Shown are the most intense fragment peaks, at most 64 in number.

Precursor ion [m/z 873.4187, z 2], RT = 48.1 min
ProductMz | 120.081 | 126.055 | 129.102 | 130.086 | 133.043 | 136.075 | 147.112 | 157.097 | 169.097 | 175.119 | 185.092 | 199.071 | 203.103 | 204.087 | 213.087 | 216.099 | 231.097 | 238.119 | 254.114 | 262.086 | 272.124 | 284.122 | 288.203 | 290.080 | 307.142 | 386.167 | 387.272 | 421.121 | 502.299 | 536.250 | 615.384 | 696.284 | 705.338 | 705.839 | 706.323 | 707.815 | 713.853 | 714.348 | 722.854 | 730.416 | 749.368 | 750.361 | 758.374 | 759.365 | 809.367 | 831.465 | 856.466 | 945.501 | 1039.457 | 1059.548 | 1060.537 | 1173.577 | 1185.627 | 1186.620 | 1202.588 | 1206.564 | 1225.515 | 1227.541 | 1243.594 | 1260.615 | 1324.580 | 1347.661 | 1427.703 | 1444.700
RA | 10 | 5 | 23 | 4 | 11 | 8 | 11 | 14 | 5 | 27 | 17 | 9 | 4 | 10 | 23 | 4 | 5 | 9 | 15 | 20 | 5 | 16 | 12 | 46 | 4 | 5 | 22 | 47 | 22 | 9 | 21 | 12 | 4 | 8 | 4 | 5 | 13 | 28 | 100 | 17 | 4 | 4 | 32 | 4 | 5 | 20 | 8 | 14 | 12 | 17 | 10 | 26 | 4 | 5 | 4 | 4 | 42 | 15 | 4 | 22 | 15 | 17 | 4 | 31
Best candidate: ETAPSSNNNTDIDVIR [near certain, 99%]
Chemical formula: C70H116N22O30
Theoretical neutral mass: 1744.8228 Da
Protein: Kinesin-5 (GL50803_0016425, A8BH36)
Measured neutral mass: 1744.823 Da
Peak labels: y1 = 175.119 | y2 = 288.203 | y3 = 387.272 | y4 = 502.299 | y5 = 615.384 | y6 = 730.416 | y7 = 831.465 | y8 = 945.501 | y9 = 1059.548 | y10 = 1173.577 | y11 = 1260.615 | y12 = 1347.661 | y13 = 1444.700 | y13++ = 722.854 | y14++ = 758.374 | b2 = 231.097 | y11-NH3 = 1243.594 | y13-NH3 = 1427.703 | y13-H2O++ = 713.853 | y13-NH3++ = 714.348 | y14-H2O++ = 749.368 | b2-H2O = 213.087 | b3-H2O = 284.122 | a2 = 203.103 | internal PS-CO = 157.097 | internal AP = 169.097 | internal PS = 185.092 | internal NT = 216.099 | internal PSS-H2O = 254.114 | internal PSS = 272.124 | internal PSSN = 386.167

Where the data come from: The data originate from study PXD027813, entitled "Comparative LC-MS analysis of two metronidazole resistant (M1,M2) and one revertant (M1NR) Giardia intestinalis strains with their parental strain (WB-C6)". The sample originates from Giardia lamblia ATCC 50803. Experimental condition: material: trophozoite cells; medium: TYI-S-33; strain: WB-C6; genotype: parental, metronidazole sensitive. The proteins underwent trypsin digestion. How were the spectra acquired? On Q Exactive Plus, using HCD.